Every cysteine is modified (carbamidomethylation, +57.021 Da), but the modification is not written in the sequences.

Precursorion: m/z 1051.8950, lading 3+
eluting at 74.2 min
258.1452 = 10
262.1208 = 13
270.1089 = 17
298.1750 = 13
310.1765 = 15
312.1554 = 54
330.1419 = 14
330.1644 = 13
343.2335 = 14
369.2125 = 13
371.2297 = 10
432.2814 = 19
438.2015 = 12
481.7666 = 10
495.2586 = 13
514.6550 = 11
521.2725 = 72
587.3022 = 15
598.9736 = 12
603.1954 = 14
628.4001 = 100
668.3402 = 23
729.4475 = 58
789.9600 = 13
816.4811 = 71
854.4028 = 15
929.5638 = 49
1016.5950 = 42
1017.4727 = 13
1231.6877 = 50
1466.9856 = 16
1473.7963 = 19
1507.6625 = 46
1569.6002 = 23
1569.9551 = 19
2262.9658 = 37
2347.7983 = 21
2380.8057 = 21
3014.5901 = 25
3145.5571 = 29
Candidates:
1. ISELSGLLDKYQSVFNQSQSLSTPVTAIK (probable, 90%)
Elemental formula: C140H229N35O47
Error: +0.8 ppm
Intensity explained: 52%
Cleavages seen: 10 of 28
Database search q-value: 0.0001
Source protein: cGMP-dependent protein kinase (A0A3Q0KI04)
Residues: 30-58
Precursor neutral mass: 3152.663 Da
Order not shown by the fragments: I1-E3, L4-G6, L7-F15, N16-Q17, S18-Q19, P24-V25, T26-K29
Marked peaks: 432.2814 [y4] | 628.4001 [y6] | 729.4475 [y7] | 816.4811 [y8] | 929.5638 [y9] | 1016.5950 [y10] | 1231.6877 [y12] | 1473.7963 [y14] | 330.1644 [b3] | 587.3022 [b6] | 312.1554 [b3-H2O] | 258.1452 [internal LSG] | 298.1750 [internal TPV] | 330.1419 [internal NQS] | 369.2125 [internal PVTA] | 371.2297 [internal LSGL]

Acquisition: The sample analysed here came from Schistosoma mansoni. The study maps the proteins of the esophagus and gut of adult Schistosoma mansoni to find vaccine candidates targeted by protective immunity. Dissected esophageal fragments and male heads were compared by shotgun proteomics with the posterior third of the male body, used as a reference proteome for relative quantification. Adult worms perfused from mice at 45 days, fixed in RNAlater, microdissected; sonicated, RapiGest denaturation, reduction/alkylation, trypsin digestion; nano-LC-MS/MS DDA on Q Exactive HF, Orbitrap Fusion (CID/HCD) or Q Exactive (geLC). Sample details: material: esophageal fragment; time: adult, 45 days after mouse infection. The protein sample was treated with trypsin for digestion.